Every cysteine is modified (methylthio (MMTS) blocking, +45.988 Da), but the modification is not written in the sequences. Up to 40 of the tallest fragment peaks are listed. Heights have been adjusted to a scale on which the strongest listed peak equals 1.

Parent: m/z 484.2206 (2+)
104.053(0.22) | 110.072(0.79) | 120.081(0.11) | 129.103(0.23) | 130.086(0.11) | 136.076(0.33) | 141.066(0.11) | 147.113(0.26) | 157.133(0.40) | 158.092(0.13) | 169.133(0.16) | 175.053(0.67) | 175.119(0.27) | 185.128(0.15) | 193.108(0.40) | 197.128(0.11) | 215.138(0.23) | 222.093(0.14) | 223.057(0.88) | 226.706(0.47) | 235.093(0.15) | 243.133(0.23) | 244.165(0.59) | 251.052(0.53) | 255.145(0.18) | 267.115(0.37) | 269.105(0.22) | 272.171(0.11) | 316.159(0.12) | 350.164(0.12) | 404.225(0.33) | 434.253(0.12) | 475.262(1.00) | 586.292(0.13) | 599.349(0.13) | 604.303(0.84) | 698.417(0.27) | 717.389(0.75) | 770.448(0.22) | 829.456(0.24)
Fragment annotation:
158.092 → y1-NH3
175.119 → y1
223.057 → a2
251.052 → b2
316.159 → y3-NH3
404.225 → y4
475.262 → y5
586.292 → y6-H2O
604.303 → y6
717.389 → y7
Best hit: TCLEAATGR (confidence 0.99)
PTMs: only the fixed ones
Formula: C37H66N12O14S2
Monoisotopic mass: 966.4263 Da
Intensity explained: 39%
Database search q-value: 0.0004
Source protein: Aminopeptidase B (RNPEP, Q9H4A4)
Specificity: one end was not made by the enzyme

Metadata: The analysed material came from Homo sapiens. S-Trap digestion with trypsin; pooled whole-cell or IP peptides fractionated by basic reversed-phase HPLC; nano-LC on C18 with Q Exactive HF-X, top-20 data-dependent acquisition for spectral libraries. The sample: strain: HEK293T; material: whole-cell lysate; extract: none (whole-cell digest); pool: Control-PEROXO and HA-PEROXO cells combined, high pH fractionated. Protease used: trypsin. What were the spectra measured on? Q Exactive HF-X.